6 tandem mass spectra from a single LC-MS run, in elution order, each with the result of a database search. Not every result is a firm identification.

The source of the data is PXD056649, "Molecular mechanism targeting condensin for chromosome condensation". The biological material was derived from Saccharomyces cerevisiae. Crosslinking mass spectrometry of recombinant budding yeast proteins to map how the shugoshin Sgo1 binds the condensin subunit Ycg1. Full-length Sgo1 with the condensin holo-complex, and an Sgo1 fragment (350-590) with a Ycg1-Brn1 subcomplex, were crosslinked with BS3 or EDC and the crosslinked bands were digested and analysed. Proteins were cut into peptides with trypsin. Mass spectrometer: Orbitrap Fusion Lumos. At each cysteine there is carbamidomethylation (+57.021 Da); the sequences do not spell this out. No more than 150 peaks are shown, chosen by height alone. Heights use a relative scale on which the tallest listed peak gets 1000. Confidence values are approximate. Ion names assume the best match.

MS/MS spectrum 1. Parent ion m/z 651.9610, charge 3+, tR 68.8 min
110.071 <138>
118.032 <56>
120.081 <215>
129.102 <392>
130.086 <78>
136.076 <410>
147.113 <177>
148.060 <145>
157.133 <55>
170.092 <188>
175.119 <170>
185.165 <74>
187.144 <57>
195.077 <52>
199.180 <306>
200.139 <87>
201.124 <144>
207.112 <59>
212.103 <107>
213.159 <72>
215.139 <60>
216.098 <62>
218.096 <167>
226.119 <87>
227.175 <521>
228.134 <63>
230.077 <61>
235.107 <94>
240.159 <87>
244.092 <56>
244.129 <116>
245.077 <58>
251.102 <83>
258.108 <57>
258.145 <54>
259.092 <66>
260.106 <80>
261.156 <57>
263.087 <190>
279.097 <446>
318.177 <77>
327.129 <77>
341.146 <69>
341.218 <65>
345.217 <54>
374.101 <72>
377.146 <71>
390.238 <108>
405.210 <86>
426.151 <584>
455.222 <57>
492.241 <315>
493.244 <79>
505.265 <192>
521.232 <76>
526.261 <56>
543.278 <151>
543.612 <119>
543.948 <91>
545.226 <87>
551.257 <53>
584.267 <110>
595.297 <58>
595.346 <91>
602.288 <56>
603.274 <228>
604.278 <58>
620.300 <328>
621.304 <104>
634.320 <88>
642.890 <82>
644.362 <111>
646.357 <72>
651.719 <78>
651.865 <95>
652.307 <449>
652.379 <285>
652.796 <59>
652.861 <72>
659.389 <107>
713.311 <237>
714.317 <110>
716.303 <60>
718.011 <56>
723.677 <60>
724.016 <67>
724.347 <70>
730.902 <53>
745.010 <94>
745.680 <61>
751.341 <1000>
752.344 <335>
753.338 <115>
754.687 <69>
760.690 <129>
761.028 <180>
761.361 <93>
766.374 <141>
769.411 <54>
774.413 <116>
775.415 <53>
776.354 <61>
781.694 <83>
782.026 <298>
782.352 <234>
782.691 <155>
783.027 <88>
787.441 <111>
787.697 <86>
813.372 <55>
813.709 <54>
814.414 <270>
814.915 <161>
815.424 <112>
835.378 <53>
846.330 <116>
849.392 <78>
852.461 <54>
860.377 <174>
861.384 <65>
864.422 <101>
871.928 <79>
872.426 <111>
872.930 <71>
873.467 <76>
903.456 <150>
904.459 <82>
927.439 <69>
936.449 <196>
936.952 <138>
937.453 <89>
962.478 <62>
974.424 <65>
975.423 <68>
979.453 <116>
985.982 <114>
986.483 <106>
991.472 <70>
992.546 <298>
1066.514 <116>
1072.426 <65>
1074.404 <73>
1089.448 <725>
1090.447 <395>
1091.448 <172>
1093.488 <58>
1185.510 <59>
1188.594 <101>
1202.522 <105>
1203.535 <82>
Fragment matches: 147.11 y1 +K, 261.16 y2 +N, 318.18 y3 +G, 405.21 y4 +S, 492.24 y5 +S, 620.30 y6 +Q, 751.34 y7 +M, 864.42 y8 +I, 979.45 y9 +D, 1093.49 y10 +N, 244.13 b2 +KD, 455.22 b4 +PN, 584.27 b5 +E, 713.31 b6 +E, 860.38 b7 +F, 974.42 b8 +N, 1089.45 b9 +D, 545.23 b9++, 1202.52 b10 +I, 129.10 y1-H2O, 130.09 y1-NH3, 602.29 y6-H2O, 603.27 y6-NH3, 226.12 b2-H2O, 1072.43 b9-NH3, 1185.51 b10-NH3, 327.13 int DPN, 341.15 int PNE, 377.15 int FND, 120.08 imm. F, 493.24 y5 13C, 604.28 y6-NH3 13C, 621.30 y6 13C, 714.32 b6 13C, 752.34 y7 13C, 861.38 b7 13C, 975.42 b8 13C, 1090.45 b9 13C, 1091.45 b9 13C2, 1203.54 b10 13C
Potential peptides:
  KDPNEEFNDIMQSSGNK via the M+1 peak, near certain, 99%
Intensity explained: 34% | Protein: Serine/threonine-protein phosphatase PP-Z1 (PPZ1, P26570) | Measured neutral mass: 1952.861 Da (M+1 peak)

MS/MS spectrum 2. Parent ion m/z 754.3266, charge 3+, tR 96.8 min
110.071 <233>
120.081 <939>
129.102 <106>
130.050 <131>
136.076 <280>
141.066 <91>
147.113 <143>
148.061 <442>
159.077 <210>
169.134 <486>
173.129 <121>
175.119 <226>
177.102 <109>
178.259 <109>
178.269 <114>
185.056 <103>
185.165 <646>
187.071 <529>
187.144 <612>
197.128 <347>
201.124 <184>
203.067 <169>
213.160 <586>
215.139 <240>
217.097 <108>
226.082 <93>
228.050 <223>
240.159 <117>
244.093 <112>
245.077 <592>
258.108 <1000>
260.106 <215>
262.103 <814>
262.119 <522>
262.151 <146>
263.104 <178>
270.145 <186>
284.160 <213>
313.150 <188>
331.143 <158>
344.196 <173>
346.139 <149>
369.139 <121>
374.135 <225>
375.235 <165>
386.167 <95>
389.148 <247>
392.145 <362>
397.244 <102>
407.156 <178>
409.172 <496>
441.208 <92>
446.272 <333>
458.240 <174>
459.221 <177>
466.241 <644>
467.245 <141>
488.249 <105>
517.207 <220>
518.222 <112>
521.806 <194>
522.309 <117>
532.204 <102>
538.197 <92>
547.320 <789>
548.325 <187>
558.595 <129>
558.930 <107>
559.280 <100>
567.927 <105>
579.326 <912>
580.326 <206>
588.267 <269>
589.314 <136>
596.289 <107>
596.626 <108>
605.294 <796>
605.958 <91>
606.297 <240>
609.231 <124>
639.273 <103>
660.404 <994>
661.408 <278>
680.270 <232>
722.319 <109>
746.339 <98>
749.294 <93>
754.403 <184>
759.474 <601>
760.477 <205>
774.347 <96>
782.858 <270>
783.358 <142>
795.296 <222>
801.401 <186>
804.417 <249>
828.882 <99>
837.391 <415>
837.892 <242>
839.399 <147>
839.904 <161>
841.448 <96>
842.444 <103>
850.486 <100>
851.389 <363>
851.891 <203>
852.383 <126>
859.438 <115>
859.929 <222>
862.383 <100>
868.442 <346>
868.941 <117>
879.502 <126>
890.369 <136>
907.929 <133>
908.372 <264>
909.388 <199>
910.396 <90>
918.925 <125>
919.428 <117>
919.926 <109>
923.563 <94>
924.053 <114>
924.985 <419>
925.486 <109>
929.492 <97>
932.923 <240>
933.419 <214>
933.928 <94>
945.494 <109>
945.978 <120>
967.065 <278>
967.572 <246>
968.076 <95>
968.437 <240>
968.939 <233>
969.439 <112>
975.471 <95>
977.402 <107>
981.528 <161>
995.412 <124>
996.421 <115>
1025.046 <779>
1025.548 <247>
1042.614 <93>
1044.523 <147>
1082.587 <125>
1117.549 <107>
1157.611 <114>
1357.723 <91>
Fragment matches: 148.06 y1 +E, 262.10 y2 +N, 409.17 y3 +F, 605.29 y5 +PV, 187.07 b2 +GE, 258.11 b3 +A, 389.15 b4 +M, 517.21 b5 +Q, 680.27 b6 +Y, 795.30 b7 +D, 995.41 b9 +LS, 130.05 y1-H2O, 244.09 y2-H2O, 245.08 y2-NH3, 392.15 y3-NH3, 588.27 y5-NH3, 890.37 b8-H2O, 977.40 b9-H2O, 159.08 a2, 284.16 int SPV, 331.14 int AMQ, 344.20 int PVF, 407.16 int QYD, 458.24 int PVFN, 538.20 int MQYD, 120.08 imm. F, 136.08 imm. Y, 263.10 y2 13C, 606.30 y5 13C, 996.42 b9 13C
Potential peptides:
  GEAMQYDLSTTGGNSGSPVFNE, near certain, 99%
Intensity explained: 28% | Protein: Glutamyl endopeptidase (sspA, P0C1U8) | Measured neutral mass: 2259.958 Da

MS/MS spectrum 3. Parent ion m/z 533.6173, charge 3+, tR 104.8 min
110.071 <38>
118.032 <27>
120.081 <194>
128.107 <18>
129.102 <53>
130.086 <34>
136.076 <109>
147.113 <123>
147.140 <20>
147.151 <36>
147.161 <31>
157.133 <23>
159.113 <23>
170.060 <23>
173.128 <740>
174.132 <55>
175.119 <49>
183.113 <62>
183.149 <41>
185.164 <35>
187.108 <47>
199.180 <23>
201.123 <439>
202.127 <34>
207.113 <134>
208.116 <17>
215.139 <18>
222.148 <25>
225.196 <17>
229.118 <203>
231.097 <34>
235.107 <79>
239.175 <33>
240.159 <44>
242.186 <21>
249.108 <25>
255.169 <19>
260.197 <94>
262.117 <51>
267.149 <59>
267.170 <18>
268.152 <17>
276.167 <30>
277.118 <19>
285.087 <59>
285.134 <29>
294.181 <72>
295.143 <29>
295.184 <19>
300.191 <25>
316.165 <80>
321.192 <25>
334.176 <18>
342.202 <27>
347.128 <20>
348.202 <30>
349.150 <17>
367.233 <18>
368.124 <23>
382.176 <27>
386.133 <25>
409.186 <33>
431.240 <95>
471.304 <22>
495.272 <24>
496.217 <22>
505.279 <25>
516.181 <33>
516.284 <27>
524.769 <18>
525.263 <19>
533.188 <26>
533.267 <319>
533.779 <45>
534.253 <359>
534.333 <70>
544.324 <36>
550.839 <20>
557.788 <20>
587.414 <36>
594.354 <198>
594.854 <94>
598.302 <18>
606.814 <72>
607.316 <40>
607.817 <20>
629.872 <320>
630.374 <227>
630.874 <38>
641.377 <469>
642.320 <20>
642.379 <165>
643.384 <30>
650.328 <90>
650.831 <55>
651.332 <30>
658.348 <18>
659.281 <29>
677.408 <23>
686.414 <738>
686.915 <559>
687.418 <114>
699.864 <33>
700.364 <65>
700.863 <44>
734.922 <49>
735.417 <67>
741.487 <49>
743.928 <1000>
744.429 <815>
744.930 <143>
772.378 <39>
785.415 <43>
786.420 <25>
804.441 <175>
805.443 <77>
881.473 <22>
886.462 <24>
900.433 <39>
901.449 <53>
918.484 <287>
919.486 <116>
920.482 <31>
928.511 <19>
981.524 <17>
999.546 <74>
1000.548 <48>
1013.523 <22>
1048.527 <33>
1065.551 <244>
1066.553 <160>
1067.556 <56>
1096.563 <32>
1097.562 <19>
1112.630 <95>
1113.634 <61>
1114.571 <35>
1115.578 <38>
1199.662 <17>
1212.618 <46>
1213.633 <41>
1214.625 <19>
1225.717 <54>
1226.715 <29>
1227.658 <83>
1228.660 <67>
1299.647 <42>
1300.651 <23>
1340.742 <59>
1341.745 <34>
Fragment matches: 147.11 y1 +K, 294.18 y2 +F, 431.24 y3 +H, 544.32 y4 +L, 641.38 y5 +P, 321.19 y5++, 804.44 y6 +Y, 918.48 y7 +N, 1065.55 y8 +F, 1212.62 y9 +F, 606.81 y9++, 1299.65 y10 +S, 650.33 y10++, 699.86 y11++ +V, 201.12 b2 +SL, 300.19 b3 +V, 129.10 y1-H2O, 130.09 y1-NH3, 901.45 y7-NH3, 1048.53 y8-NH3, 524.77 y8-NH3++, 598.30 y9-NH3++, 183.11 b2-H2O, 516.28 b5-H2O, 173.13 a2, 159.11 int VS-CO, 187.11 int VS, 207.11 int SF-CO, 235.11 int SF, 262.12 int FN, 267.15 int FF-CO, 285.13 int HF, 295.14 int FF, 316.17 int VSF-H2O, 334.18 int VSF, 348.20 int PLH, 382.18 int SFF, 409.19 int FFN, 495.27 int PLHF, 496.22 int SFFN, 110.07 imm. H, 120.08 imm. F, 136.08 imm. Y, 174.13 a2 13C, 202.13 b2 13C, 208.12 int SF-CO 13C, 268.15 int FF-CO 13C, 295.18 y2 13C, 607.32 y9++ 13C, 607.82 y9++ 13C2, 642.38 y5 13C, 643.38 y5 13C2, 650.83 y10++ 13C, 651.33 y10++ 13C2, 805.44 y6 13C, 919.49 y7 13C, 920.48 y7 13C2, 1066.55 y8 13C, 1067.56 y8 13C2, 1300.65 y10 13C
Potential peptides:
  SLVSFFNYPLHFK, near certain, 99%
Intensity explained: 40% | Protein: GTPase-activating protein BEM2/IPL2 (BEM2, P39960) | Measured neutral mass: 1597.830 Da

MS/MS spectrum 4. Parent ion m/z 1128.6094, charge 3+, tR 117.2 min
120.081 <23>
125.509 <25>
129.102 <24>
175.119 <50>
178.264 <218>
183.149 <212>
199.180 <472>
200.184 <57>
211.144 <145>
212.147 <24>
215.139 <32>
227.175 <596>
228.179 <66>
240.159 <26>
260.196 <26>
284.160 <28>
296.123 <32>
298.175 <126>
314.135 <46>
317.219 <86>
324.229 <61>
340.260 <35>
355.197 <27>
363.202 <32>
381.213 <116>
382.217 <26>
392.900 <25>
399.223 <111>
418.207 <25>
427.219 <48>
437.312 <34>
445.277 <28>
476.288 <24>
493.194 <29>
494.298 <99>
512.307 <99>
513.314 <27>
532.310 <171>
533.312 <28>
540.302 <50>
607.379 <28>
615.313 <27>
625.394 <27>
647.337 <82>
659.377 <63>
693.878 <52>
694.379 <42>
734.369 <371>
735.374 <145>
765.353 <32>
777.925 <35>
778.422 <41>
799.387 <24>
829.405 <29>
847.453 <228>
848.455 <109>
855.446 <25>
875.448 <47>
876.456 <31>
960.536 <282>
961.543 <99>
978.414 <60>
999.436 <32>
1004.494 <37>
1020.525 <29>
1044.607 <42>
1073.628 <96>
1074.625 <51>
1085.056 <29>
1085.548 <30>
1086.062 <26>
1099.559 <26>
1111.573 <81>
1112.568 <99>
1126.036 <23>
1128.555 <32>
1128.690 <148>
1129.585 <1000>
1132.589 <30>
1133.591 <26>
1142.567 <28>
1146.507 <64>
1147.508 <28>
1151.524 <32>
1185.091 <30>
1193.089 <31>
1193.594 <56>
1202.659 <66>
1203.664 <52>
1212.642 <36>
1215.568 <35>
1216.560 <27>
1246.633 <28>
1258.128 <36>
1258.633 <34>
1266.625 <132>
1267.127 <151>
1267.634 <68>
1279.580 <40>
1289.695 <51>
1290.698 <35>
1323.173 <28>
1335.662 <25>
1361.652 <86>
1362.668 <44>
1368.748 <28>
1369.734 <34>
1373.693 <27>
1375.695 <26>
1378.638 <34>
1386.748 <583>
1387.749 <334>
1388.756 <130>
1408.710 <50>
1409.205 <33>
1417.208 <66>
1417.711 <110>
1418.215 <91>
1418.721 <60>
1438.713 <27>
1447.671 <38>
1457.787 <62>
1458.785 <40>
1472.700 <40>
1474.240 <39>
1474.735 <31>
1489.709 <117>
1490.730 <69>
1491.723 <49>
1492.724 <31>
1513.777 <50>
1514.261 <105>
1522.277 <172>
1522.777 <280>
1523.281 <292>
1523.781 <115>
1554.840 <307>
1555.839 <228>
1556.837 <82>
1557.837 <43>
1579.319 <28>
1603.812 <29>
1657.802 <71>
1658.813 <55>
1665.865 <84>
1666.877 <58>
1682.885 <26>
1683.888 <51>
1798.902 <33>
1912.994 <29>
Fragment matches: 260.20 y2 +LK, 317.22 y3 +G, 445.28 y4 +Q, 532.31 y5 +S, 647.34 y6 +D, 734.37 y7 +S, 847.45 y8 +I, 960.54 y9 +L, 1073.63 y10 +I, 1202.66 y11 +E, 1289.70 y12 +S, 1386.75 y13 +P, 693.88 y13++, 1457.79 y14 +A, 1554.84 y15 +P, 777.93 y15++, 1682.89 y16 +Q, 1020.53 y19++ +KND, 1085.06 y20++ +E, 1142.57 y21++ +D, 1193.09 y22++ +T, 1266.63 y23++ +F, 1323.17 y24++ +I, 1373.69 y25++ +T, 1417.21 y26++ +S, 1522.28 y28++ +PI, 227.18 b2 +II, 340.26 b3 +I, 437.31 b4 +P, 1368.75 b25++, 129.10 y1-H2O, 1665.87 y16-NH3, 1513.78 y28-NH3++, 1683.89 b15-NH3, 199.18 a2, 183.15 int IP-CO, 211.14 int IP, 215.14 int TI, 296.12 int PSE-H2O, 298.18 int PIS, 314.14 int PSE, 324.23 int IIP, 399.22 int PIST, 427.22 int PSEI, 493.19 int FTDE, 512.31 int PISTI, 540.30 int PSEIL, 659.38 int PISTIF, 120.08 imm. F, 200.18 a2 13C, 212.15 int IP 13C, 228.18 b2 13C, 513.31 int PISTI 13C, 533.31 y5 13C, 694.38 y13++ 13C, 735.37 y7 13C, 778.42 y15++ 13C, 848.46 y8 13C, 961.54 y9 13C, 1074.63 y10 13C, 1085.55 y20++ 13C, 1193.59 y22++ 13C, 1203.66 y11 13C, 1267.13 y23++ 13C, 1267.63 y23++ 13C2, 1290.70 y12 13C, 1387.75 y13 13C, 1388.76 y13 13C2, 1417.71 y26++ 13C, 1418.22 y26++ 13C2, 1418.72 y26++ 13C3, 1458.79 y14 13C, 1522.78 y28++ 13C, 1523.28 y28++ 13C2, 1523.78 y28++ 13C3, 1555.84 y15 13C, 1556.84 y15 13C2, 1557.84 y15 13C3, 1666.88 y16-NH3 13C
Potential peptides:
  IIIPISTIFTDEKNDQPAPSEILISDSQGLK via the M+1 peak, near certain, 99%
Intensity explained: 67% | Protein: Uncharacterized membrane glycoprotein YNR066C (YNR066C, P53752) | Measured neutral mass: 3382.806 Da (M+1 peak)

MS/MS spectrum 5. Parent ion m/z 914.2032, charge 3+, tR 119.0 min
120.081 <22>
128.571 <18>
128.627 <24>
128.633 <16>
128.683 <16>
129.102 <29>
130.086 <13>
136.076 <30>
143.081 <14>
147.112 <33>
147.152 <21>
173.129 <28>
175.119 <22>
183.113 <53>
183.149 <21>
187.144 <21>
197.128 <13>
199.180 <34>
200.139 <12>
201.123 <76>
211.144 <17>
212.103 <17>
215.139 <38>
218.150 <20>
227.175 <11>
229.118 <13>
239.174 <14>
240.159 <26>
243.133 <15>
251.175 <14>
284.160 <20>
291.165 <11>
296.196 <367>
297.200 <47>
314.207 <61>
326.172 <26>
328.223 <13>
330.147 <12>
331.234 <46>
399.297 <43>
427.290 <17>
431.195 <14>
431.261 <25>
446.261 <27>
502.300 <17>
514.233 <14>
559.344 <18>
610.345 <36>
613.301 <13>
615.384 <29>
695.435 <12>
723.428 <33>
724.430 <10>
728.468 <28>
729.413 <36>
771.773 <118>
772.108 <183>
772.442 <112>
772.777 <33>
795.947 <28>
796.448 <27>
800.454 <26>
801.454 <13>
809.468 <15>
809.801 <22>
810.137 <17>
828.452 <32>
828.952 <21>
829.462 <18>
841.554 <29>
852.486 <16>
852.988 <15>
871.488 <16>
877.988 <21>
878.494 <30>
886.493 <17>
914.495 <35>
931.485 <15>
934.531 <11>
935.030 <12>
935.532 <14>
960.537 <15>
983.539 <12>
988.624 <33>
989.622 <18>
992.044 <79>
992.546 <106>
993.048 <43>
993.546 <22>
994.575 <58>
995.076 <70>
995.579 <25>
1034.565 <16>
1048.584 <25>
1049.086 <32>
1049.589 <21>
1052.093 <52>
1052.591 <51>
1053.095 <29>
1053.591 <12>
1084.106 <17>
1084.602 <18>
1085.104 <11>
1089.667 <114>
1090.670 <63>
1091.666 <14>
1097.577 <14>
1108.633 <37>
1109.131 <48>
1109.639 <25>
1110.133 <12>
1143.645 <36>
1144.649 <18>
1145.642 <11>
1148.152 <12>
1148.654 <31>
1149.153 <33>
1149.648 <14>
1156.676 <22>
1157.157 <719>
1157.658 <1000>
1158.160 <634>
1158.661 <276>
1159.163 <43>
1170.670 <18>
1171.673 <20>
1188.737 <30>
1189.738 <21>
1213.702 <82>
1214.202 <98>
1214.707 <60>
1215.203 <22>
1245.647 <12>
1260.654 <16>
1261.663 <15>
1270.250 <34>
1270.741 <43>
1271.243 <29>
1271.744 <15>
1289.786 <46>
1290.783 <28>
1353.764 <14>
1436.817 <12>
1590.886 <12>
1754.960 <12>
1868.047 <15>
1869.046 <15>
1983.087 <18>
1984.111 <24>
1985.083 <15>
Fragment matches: no ion series assigned
Potential peptides: none found
Measured neutral mass: 2739.588 Da

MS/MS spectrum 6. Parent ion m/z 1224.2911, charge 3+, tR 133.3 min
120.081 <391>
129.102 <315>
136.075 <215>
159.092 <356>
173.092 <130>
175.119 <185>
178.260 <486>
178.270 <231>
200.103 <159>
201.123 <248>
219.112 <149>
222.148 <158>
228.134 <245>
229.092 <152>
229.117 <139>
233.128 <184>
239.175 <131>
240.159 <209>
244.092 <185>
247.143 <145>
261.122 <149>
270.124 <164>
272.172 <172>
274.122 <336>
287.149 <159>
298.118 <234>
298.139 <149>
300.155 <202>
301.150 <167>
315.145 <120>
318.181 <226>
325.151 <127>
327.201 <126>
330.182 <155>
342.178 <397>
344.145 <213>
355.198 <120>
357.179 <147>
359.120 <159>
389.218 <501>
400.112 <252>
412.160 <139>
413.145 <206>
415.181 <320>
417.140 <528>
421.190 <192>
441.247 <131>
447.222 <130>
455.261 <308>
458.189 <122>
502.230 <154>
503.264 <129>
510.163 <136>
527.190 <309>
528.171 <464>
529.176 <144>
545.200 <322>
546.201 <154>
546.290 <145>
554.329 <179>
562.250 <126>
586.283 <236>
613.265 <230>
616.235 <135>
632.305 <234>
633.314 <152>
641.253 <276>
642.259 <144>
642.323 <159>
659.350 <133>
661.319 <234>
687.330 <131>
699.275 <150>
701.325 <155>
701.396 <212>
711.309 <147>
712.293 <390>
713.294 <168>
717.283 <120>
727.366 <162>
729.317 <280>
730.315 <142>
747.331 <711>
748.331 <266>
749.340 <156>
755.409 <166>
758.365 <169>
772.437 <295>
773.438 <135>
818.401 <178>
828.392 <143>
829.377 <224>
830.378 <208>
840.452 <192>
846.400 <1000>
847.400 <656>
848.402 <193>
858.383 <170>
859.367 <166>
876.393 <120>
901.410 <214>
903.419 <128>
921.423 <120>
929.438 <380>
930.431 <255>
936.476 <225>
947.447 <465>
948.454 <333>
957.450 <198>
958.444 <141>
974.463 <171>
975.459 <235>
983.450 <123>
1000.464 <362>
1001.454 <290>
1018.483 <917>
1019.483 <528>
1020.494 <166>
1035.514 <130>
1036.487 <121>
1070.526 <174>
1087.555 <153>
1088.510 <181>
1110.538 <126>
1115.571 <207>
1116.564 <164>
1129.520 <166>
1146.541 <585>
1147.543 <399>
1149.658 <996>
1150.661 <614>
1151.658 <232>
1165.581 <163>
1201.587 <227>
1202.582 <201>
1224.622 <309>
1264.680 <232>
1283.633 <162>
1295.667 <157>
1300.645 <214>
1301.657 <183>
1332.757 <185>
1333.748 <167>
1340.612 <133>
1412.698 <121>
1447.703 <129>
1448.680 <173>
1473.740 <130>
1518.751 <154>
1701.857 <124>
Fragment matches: 175.12 y1 +R, 727.37 y6, 840.45 y7 +L, 1149.66 y10 +PIV, 1264.68 y11 +D, 274.12 b2 +IC, 421.19 b3 +F, 120.08 imm. F, 136.08 imm. Y, 1150.66 y10 13C, 1151.66 y10 13C2
Potential peptides:
  ICFVTFIEAPSAVQFYANSFIDPIVLHGNMLR via the M+1 peak, toss-up, 50%
  ICFVTFIEAPSAVQFYAN(+0.98)SFIDPIVLHGNMLR, long shot, 5%
A deamidated peptide is hard to tell from a heavier isotope of the unmodified one.
Measured neutral mass: 3669.851 Da (M+1 peak)